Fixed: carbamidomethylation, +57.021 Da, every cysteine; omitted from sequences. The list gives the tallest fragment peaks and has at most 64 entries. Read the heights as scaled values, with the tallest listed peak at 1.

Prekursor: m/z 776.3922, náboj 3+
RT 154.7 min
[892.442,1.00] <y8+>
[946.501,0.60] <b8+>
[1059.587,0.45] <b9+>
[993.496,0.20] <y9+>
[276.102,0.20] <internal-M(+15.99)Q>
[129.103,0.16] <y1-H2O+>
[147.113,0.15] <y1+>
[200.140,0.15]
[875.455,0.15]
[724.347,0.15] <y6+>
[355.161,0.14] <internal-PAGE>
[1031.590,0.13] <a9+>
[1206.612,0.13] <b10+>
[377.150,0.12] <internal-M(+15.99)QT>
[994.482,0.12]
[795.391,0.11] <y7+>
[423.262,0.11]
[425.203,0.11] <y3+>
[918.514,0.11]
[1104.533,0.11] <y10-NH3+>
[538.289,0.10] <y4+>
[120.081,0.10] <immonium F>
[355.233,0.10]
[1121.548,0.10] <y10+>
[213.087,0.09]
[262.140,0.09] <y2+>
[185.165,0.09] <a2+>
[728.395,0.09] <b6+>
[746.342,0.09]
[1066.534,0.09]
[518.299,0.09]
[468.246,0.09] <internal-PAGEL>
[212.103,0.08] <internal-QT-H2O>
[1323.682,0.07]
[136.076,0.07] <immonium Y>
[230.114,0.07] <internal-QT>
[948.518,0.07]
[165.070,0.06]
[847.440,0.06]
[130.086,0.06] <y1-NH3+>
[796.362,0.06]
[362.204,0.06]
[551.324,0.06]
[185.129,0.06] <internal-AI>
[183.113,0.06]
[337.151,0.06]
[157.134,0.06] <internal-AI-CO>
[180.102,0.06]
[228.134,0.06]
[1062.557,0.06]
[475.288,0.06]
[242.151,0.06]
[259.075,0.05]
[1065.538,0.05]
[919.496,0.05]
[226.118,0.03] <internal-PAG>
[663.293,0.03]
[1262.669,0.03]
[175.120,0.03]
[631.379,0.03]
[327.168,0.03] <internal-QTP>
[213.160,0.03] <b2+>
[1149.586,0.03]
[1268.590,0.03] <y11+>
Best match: LVTREEFAIM(+15.99)QTPAGELYDK
Certainty: 0.99
Modified residues: oxidation on M10; Formula: C103H163N25O34S; Precursor mass error: +1.4 ppm; Protein: Stalled ribosome sensor GCN1 (GCN1, Q92616); Observed mass: 2326.155 Da

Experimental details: Sample source (organism): Homo sapiens. Recorded for this sample: strain: HEK293T; material: cells; method: Q Exactive, data-dependent MS/MS. The digestion used trypsin. The method of fragmentation was HCD.